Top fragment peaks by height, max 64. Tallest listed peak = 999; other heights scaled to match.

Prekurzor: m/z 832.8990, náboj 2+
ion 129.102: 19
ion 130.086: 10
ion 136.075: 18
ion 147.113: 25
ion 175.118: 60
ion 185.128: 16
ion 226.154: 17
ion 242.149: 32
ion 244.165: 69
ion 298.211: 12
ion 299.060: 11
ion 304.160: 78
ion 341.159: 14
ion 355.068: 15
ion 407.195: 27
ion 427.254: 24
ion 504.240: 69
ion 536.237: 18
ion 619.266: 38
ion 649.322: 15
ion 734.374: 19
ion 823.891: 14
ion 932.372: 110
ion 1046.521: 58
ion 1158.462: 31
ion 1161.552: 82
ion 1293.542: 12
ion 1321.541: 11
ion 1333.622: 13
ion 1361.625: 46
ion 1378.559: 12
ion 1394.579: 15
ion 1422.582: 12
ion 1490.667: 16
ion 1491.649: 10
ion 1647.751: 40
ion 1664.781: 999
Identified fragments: {"175.12": "y1", "242.15": "b2", "304.16": "y2", "504.24": "y4", "619.27": "y5", "823.89": "prec-H2O^2+", "1046.52": "b9", "1161.55": "b10", "1361.63": "b12", "1490.67": "b13", "1664.78": "prec"}
Possible peptides:
#1 IQVLQQQADDAEER with a sodium ion in place of a proton (+21.982 Da); the site is not settled, probability 0.35

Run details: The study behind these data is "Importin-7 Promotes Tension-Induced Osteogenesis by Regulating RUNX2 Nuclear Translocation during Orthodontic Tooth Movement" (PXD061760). Sample origin: Rattus norvegicus. The proteins were cleaved with trypsin. Measured on Q Exactive. Charge deconvolution was applied to those fragments whose charge was readable.